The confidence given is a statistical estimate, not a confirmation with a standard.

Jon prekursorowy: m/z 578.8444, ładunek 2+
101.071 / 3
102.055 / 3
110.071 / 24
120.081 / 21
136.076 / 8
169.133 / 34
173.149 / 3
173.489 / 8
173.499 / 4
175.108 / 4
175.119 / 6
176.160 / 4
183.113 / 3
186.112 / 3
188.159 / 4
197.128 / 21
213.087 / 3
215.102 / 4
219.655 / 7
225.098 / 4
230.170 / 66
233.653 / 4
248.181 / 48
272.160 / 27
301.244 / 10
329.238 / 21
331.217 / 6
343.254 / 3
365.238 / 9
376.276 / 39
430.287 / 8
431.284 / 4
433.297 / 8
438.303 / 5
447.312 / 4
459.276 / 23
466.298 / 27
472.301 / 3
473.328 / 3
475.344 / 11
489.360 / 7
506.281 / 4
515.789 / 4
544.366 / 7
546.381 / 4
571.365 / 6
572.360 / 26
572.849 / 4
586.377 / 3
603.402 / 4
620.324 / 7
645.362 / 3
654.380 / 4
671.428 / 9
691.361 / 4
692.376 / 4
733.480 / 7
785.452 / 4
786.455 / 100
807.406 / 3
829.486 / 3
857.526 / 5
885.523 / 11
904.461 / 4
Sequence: [+229.1629]-TGAIVDVPVG (confidence 0.99)
Mods: a TMT 6/10/11-plex tag on the N-terminus
Elemental formula: C49[13C]4H90N11[15N]O16
Error: +3.5 ppm
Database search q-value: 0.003
Neutral mass: 1155.674 Da
Cleavage: one end was not made by the enzyme
Order taken from the database: G2-A3, V9-G10
Annotated peaks:
101.071 / 3 ?
102.055 / 3 ?
110.071 / 24 ?
120.081 / 21 ?
136.076 / 8 ?
169.133 / 34 ?
173.149 / 3 ?
173.489 / 8 ?
173.499 / 4 ?
175.108 / 4 y(2)
175.119 / 6 ?
176.160 / 4 ?
183.113 / 3 ?
186.112 / 3 ?
188.159 / 4 ?
197.128 / 21 ?
213.087 / 3 ?
215.102 / 4 ?
219.655 / 7 ?
225.098 / 4 ?
230.170 / 66 whole tag
233.653 / 4 ?
248.181 / 48 ?
272.160 / 27 y(3)
301.244 / 10 ?
329.238 / 21 ?
331.217 / 6 b(1)
343.254 / 3 ?
365.238 / 9 ?
376.276 / 39 ?
430.287 / 8 ?
431.284 / 4 a(3)
433.297 / 8 ?
438.303 / 5 ?
447.312 / 4 ?
459.276 / 23 b(3)
466.298 / 27 ?
472.301 / 3 ?
473.328 / 3 ?
475.344 / 11 ?
489.360 / 7 ?
506.281 / 4 ?
515.789 / 4 ?
544.366 / 7 a(4)
546.381 / 4 ?
571.365 / 6 ?
572.360 / 26 b(4)
572.849 / 4 ?
586.377 / 3 ?
603.402 / 4 ?
620.324 / 7 ?
645.362 / 3 ?
654.380 / 4 ?
671.428 / 9 b(5)
691.361 / 4 ?
692.376 / 4 ?
733.480 / 7 ?
785.452 / 4 ?
786.455 / 100 b(6)
807.406 / 3 ?
829.486 / 3 ?
857.526 / 5 a(7)
885.523 / 11 b(7)
904.461 / 4 ?

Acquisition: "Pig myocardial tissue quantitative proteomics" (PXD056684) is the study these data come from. Taxon: Sus scrofa domesticus. Conditions of this sample: strain: Large White; material: myocardial tissue. The proteins had been digested by trypsin. These are HCD spectra acquired on Orbitrap Fusion.